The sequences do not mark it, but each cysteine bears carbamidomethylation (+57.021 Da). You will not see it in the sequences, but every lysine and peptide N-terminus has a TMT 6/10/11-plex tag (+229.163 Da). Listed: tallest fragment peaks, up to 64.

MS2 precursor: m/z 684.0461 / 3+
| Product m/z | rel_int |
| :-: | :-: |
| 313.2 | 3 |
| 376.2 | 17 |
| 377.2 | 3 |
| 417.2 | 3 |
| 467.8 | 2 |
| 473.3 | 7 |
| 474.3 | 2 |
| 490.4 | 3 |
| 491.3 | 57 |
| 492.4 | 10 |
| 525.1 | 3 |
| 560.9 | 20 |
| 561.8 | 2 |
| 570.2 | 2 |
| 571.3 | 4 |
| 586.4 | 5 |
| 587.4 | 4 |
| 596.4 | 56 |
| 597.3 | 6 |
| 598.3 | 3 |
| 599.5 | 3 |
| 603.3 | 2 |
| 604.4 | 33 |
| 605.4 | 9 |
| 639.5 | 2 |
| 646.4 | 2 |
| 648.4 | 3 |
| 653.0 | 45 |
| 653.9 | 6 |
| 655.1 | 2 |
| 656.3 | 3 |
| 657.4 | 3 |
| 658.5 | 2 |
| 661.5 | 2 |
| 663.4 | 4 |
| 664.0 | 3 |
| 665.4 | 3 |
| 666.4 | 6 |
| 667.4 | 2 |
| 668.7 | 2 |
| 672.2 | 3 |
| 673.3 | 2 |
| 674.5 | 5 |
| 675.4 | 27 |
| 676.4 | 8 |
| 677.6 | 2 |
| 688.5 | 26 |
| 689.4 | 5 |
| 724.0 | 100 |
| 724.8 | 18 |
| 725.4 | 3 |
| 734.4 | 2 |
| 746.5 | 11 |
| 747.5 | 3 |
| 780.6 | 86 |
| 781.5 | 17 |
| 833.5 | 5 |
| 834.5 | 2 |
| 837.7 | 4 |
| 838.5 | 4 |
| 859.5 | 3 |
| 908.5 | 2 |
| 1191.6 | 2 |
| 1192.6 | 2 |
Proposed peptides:
1) M[Oxidation]SAQAVTDAAIAAIDK, probability 99%
Formula: C82[13C]8H154N20[15N]2O29S; Precursor error: -0.8 ppm; Intensity explained: 80%; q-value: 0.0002; Protein match: 2,3-bisphosphoglycerate-independent phosphoglycerate mutase (gpmI, Q31R18); Residues: 369-384; Observed mass: 2049.116 Da
Annotated peaks: 724.0 b13++, 780.6 b14++, 491.3 y2, 596.4 b10++, 653.0 b11++, 604.4 y3, 675.4 y4, 688.5 b12++, 560.9 b9++, 376.2 y1, 746.5 y5, 492.4 y2 iso1, 605.4 y3 iso1, 676.4 y4 iso1, 473.3 y2-H2O, 586.4 y3-H2O, 833.5 b6, 663.4 b4, 657.4 y4-H2O, 747.5 y5 iso1, 859.5 y6, 834.5 b6 iso1, 646.4 b4-NH3, 734.4 b5, 658.5 y4-H2O iso1, 1191.6 b10, 474.3 y2-H2O iso1, 1192.6 b10 iso1

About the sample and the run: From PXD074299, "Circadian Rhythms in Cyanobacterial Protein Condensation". The sample was prepared from Synechococcus elongatus PCC 7942 = FACHB-805. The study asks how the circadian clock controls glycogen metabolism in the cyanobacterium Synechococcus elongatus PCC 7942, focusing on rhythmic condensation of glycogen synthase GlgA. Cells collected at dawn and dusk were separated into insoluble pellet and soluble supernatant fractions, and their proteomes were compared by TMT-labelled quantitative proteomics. Experimental condition: strain: PCC 7942; time: dawn; extract: soluble supernatant fraction. The sample was digested using trypsin. Fragmentation by CID; spectra measured on Orbitrap Fusion Lumos. MS2 resolution: low (0.5 m/z tolerance).